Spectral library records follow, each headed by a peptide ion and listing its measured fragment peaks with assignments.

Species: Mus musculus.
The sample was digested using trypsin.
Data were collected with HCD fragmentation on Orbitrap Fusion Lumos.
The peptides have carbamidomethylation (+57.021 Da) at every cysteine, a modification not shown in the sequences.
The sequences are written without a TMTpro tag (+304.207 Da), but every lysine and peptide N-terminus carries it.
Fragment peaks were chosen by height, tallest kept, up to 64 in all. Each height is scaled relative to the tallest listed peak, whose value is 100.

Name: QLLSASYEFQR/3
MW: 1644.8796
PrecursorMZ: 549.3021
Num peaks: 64
120.081 4 imm. F
136.076 15 imm. Y
158.092 3 y1-NH3+
159.077 5 int SA
175.119 15 y1+
178.255 3
178.264 5
183.113 4 int LS-H2O
201.123 2 int LS
203.143 3
217.140 3
223.108 11 int SY-CO
224.103 2
228.098 3 int SAS-H2O
230.171 2
246.108 2 int SAS
251.103 3 int SY
265.118 2 int YE-CO
269.124 2
273.683 2
276.135 4 int FQ
286.151 7 y2-NH3+
293.113 3 int YE
296.198 2
303.178 5 y2+
305.214 4 whole tag
322.242 4
323.226 2
364.735 8
373.740 7
380.145 3 int SYE
386.256 4
405.278 6 a1+
416.192 2
432.270 4
433.219 5 y3-NH3+
433.273 91 b1+
449.792 3
450.246 22 y3+
451.321 3
499.319 6
518.363 12 a2+
545.355 5
546.358 100 b2+
561.279 3 y4-H2O+
579.289 28 y4+
631.448 3 a3+
659.442 18 b3+
728.464 17 b4-H2O+
742.353 24 y5+
746.474 8 b4+
799.502 2 b5-H2O+
811.377 3 y6-H2O+
817.507 3 b5+
829.385 39 y6+
882.410 2 y7-H2O+
886.532 7 b6-H2O+
900.422 17 y7+
904.545 3 b6+
940.535 3
941.537 3
969.444 7 y8-H2O+
987.454 54 y8+
1100.535 4 y9+
Probability: 99%

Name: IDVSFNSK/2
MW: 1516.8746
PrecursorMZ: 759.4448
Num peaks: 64
110.071 5
149.045 9
167.055 15
173.149 4
175.119 6
175.156 5
178.257 24
178.267 10
221.084 7
225.043 10
230.170 59
232.177 7
239.095 9
248.194 4
281.051 8
285.010 5
299.062 41
304.231 6
305.215 39 whole tag
323.225 8
344.976 6
355.071 6
356.070 9
359.029 28
388.288 13
390.304 31 a1+
415.037 7
416.037 10
418.299 47 b1+
430.090 4
451.320 36 y1+
451.353 4
492.258 5
533.326 100 b2+
538.353 35 y2+
604.397 11 a3+
632.396 33 b3+
652.396 35 y3+
657.333 4
701.416 8 b4-H2O+
719.427 30 b4+
750.439 6 prec-H2O++
750.930 9 prec-NH3++
799.464 24 y4+
838.501 8 a5+
848.485 9 b5-H2O+
866.497 12 b5+
886.496 45 y5+
952.543 6 a6+
980.538 26 b6+
985.566 31 y6+
1067.564 13 b7+
1085.581 8
1100.593 36 y7+
1205.641 4
1213.679 14
1270.703 5
1288.720 17
1342.741 8
1343.732 13
1357.748 28
1359.757 16
1360.756 71
1361.761 78
Probability: 99%

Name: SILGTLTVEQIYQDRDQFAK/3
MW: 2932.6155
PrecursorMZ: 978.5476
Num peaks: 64
136.075 8 imm. Y
158.964 9
173.128 5
174.152 4
178.261 100
199.968 5
230.170 43
232.177 8
244.091 5 int QD
258.108 8 int EQ
279.364 5
305.214 25 whole tag
323.226 6
364.252 9 a1+
388.290 8
392.247 57 b1+
418.298 7
451.320 33 y1+
477.335 14 a2+
486.806 5
487.319 10 b2-H2O+
505.331 38 b2+
522.358 21 y2+
534.810 19 y6++
536.339 8
615.782 5
618.414 40 b3+
638.347 10
669.424 13 y3+
675.437 13 b4+
748.481 6
751.432 10
758.472 6 b5-H2O+
776.485 26 b5+
797.483 11 y4+
822.468 13
871.561 6 b6-H2O+
889.573 12 b6+
912.500 8 y5+
950.529 11
951.528 12
972.612 9 b7-H2O+
973.208 7
990.616 11 b7+
1006.588 10
1023.531 10
1068.612 12 y6+
1069.073 8 b16++
1069.599 8
1071.670 8 b8-H2O+
1089.688 8 b8+
1130.595 6
1158.617 7 y17++
1159.112 12 y17++ M+1
1215.658 12
1218.723 12 b9+
1251.161 6
1353.233 11
1381.243 7
1388.249 9
1389.254 48
1474.777 7 y9+
1688.815 6
1844.928 6 y12+
Probability: 99%

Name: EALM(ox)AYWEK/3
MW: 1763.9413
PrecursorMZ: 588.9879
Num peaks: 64
102.055 9 imm. E
110.071 7
120.081 8
136.076 66 imm. Y
159.092 41 imm. W
170.060 10
178.256 20
178.266 17
226.082 9
230.170 15
261.070 13
305.214 18 whole tag
309.693 9
323.225 9
353.182 6
375.211 8 y3-NH3++
380.864 5
383.210 50
388.288 8
405.285 6
434.258 13 b1+
436.219 6
440.283 27
451.320 89 y1+
452.281 18
454.263 6
461.305 5
474.851 6
475.320 12
476.323 24
489.297 16
505.294 36 b2+
506.290 5
522.358 12
525.337 7
535.319 8
537.268 5
538.323 5
538.825 35
553.331 33
561.303 7
561.368 8
561.414 6
562.352 13 y2-H2O+
579.364 5
580.363 68 y2+
593.394 15
605.394 22
618.378 100 b3+
620.373 5
621.378 6
666.413 25
701.415 15 b4-CH4SO+
719.428 6
765.414 32 b4+
766.442 46 y3+
772.452 13 b5-CH4SO+
795.461 20
808.456 8 a5+
836.451 48 b5+
909.497 7
921.530 11
929.506 8 y4+
999.512 19 b6+
Probability: 99%

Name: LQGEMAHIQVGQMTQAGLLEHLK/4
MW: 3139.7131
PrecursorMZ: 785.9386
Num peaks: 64
101.071 13 imm. Q
104.053 11 imm. M
110.071 71 imm. H
120.080 13
136.075 23
149.094 12
149.101 11
149.112 10
149.120 16
149.130 26
149.138 42
149.148 95
149.159 48
149.168 33
149.177 21
149.185 11
149.221 9
158.964 12
168.245 10
175.118 11
178.053 18
178.255 30
178.265 59
210.026 14
223.155 12
230.170 35
249.989 13
278.125 10
305.214 16 whole tag
323.225 23
351.236 39 y3++
376.252 12
388.289 17
395.293 10
451.320 100 y1+
481.239 13
508.343 16
522.285 26
536.283 67 b7++
552.278 20
562.963 11
564.406 70 y2+
589.384 13
592.824 18 b8++
656.856 66 b9++
701.463 28 y3+
706.389 26 b10++
710.349 24
732.421 30 b4+
798.928 20 b12++
806.382 15
830.512 19 y4+
834.427 12
863.465 21 b5+
864.450 16 b13++
865.484 12 y13++
931.746 11
934.503 82 b6+
970.529 19 y15-NH3++
979.023 11
1043.032 26 b17++
1071.553 17 b7+
1113.697 13 y7+
1184.734 18 y8+
Probability: 99%